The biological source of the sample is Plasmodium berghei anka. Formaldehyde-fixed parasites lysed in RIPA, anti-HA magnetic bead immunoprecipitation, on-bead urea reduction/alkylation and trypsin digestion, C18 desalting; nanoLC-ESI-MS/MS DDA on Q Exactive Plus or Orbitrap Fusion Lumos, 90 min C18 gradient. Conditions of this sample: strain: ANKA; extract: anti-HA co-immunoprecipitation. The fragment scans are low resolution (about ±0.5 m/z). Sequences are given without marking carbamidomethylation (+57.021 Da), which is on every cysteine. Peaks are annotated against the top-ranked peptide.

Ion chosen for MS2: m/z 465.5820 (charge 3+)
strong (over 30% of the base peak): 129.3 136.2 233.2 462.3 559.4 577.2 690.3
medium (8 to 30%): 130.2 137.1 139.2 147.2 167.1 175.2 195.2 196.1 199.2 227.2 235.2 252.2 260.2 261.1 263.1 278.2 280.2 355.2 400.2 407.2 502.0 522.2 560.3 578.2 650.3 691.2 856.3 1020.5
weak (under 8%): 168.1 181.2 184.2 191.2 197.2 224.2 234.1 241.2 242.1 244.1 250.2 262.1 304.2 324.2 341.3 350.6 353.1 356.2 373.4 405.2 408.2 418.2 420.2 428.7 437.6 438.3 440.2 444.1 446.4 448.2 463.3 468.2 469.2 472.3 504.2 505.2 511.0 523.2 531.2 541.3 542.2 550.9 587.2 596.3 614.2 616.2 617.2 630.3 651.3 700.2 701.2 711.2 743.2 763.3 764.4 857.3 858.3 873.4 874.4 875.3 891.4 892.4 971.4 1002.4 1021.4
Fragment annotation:
| m/z | ion |
|---|---|
| 147.2 | y(1) |
| 260.2 | y(2) |
| 407.2 | y(3) |
| 522.2 | y(4) |
| 650.3 | y(5) |
| 763.3 | y(6) |
| 891.4 | y(7) |
| 1020.5 | y(8) |
| 559.4 | y(9)^2 |
| 278.2 | b(2) |
| 873.4 | b(7) |
| 129.3 | y(1)-H2O |
| 502.0 | y(8)-H2O^2 |
| 261.1 | b(2)-NH3 |
| 136.2 | imm Y |
| 408.2 | y(3) M+1 |
| 523.2 | y(4) M+1 |
| 651.3 | y(5) M+1 |
| 764.4 | y(6) M+1 |
| 892.4 | y(7) M+1 |
| 1021.4 | y(8) M+1 |
Leading candidate: YNPEQIKN[Deamidated]FLK
Est. probability: 99%
Monoisotopic mass: 1393.7242 Da | Precursor error: +0.0 ppm | Share of listed intensity explained: 35%